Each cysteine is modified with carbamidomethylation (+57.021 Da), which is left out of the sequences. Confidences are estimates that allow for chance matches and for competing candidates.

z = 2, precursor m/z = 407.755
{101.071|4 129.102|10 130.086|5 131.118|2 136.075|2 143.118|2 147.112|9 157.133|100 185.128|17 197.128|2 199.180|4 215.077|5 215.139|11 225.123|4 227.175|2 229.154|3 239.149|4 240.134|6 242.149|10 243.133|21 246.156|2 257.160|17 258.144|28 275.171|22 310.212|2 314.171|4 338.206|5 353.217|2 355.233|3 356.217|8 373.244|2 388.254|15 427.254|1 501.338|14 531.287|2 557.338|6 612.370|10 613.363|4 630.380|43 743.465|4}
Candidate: AIELIQK
Estimated probability: 0.75
Not ruled out: ALEILQK (0.25)
These differ only by I and L, which have the same mass.
Observed mass: 813.495 Da
Annotated peaks (top candidate): {"a2": 157.133, "y5": 630.380, "y2-NH3": 258.144, "y2": 275.171, "int IE": 243.133, "b2": 185.128, "y2-H2O": 257.160, "y3": 388.254, "y4": 501.338, "int IE-CO": 215.139, "int IQ": 242.149, "y5-H2O": 612.370, "y1-H2O": 129.102, "y1": 147.112, "int IEL": 356.217, "y1-NH3": 130.086, "int IEL-H2O": 338.206, "int IE-H2O": 225.123, "b3": 314.171, "immonium Q": 101.071, "int LI-CO": 199.180, "y6": 743.465, "int LIQ": 355.233, "int LI": 227.175, "b4": 427.254}

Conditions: Organism: Nautilia sp. PV-1. Recorded for this sample: strain: PV-1; material: cells; genome: NZ_CP026530. The protease here was trypsin. The data come from Q Exactive HF.